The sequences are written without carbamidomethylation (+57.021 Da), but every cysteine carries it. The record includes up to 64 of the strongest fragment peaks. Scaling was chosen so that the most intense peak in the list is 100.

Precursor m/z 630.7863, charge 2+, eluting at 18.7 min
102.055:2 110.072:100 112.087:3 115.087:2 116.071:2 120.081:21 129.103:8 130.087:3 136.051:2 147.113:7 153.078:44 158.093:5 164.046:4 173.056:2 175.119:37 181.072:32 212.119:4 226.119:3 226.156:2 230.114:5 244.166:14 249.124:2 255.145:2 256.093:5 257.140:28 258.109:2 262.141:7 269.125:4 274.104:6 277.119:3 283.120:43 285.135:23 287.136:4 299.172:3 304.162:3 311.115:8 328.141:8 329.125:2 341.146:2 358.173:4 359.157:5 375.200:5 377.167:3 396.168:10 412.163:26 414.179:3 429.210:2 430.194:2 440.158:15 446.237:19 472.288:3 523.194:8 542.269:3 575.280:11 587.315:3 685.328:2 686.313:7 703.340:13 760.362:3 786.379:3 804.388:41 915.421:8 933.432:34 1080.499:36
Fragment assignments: 110.072 -> imm. H; 153.078 -> a1; 804.388 -> y7; 175.119 -> y1; 1080.499 -> y9; 933.432 -> y8; 181.072 -> b1; 120.081 -> imm. F; 446.237 -> y4; 703.340 -> y6; 575.280 -> y5; 328.141 -> b2; 915.421 -> y8-H2O; 686.313 -> y6-NH3; 158.093 -> y1-NH3; 230.114 -> internal TQ; 375.200 -> y3; 359.157 -> internal ETQ; 287.136 -> y2-NH3; 358.173 -> y3-NH3; 304.162 -> y2; 112.087 -> imm. R-NH3; 277.119 -> internal FE; 786.379 -> y7-H2O; 258.109 -> internal QE; 429.210 -> y4-NH3; 249.124 -> internal FE-CO; 341.146 -> internal ETQ-H2O; 685.328 -> y6-H2O; 102.055 -> imm. E; 430.194 -> internal TQEA
Putative peptide: [Carbamyl]-HFETQEAAER (confidence 99%)
Elemental formula: C52H77N17O20 | Share of listed intensity explained: 64% | Bond coverage: 9 of 9 | Protein: Polyadenylate-binding protein 1 (PABPC1, P11940) | Residues whose order the peaks leave open: none

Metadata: Taxonomy: Homo sapiens. Conditions of this sample: clinical group: histologically normal; time: adult; material: monocytes; extract: basic reversed-phase peptide fractionation; method: basic reversed-phase fractionation, LTQ Orbitrap Velos; fraction: 03. Fragmentation mode: HCD.